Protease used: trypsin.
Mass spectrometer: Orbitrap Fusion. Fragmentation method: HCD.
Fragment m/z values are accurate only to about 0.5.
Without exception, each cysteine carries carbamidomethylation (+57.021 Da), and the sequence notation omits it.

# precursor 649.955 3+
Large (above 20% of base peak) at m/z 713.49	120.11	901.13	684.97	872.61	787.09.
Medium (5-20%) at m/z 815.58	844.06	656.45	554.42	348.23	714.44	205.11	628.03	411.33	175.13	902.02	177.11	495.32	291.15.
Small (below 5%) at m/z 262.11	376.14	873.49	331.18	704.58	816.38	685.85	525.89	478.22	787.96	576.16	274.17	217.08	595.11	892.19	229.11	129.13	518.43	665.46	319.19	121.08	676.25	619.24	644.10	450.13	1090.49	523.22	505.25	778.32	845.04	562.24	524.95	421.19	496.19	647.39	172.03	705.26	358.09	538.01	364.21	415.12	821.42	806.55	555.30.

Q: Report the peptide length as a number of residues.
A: It has 22 residues.

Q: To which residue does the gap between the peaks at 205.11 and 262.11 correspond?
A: The observed gap, 57.00, agrees with the residue mass of glycine (G), 57.02.

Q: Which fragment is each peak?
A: y1 = 175.13 | y6 = 518.43 | y7 = 665.46 | y8^2+ = 411.33 | y11^2+ = 525.89 | y12^2+ = 554.42 | y13^2+ = 628.03 | y14^2+ = 656.45 | y15^2+ = 684.97 | y16^2+ = 713.49 | y17^2+ = 787.09 | y18^2+ = 815.58 | y19^2+ = 844.06 | y20^2+ = 872.61 | y21^2+ = 901.13 | b2 = 205.11 | b3 = 262.11 | b4 = 319.19 | b5 = 376.14 | b12^2+ = 478.22 | a2 = 177.11 | precursor-H2O^3+ = 644.10 | Imm-F = 120.11

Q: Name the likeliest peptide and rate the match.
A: {"FGGGGFGGGFGGGDRFGGGGDR": "high, 99%"}

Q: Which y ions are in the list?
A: y1, y6, y7, y8, y11, y12, y13, y14, y15, y16, y17, y18, y19, y20 and y21.

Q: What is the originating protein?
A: Cold-shock protein (NS319_02500, A0A147J331, Sphingomonas sanguinis), residues 40 to 61 (other genes whose proteins hold it: 1).

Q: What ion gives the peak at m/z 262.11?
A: That's b3 at m/z 262.11, in other words the first 3 residues (FGG), charge 1+.